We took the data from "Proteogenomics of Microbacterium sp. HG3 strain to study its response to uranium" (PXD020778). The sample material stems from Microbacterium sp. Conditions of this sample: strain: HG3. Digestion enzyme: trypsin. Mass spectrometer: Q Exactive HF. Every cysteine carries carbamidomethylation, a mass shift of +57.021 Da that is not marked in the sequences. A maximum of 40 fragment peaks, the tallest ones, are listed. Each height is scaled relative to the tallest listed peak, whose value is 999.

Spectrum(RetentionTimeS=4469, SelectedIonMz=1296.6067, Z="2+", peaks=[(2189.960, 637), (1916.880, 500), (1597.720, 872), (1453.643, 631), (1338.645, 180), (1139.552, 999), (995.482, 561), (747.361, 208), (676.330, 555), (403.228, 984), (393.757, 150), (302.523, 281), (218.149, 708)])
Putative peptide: [-17.0265]-QNIPVFERGDGAASGDTFASADNAAK
P(correct): 0.90
Runners-up: none close
Monoisotopic mass: 2591.1888 Da
Mass error: +3.9 ppm
What each peak is:
y2: 218.149
y4: 403.228
y7: 676.330
y8: 747.361
y10: 995.482
b10: 1139.552
b13: 1338.645
y16: 1453.643
b16: 1597.720
b19: 1916.880
b22: 2189.960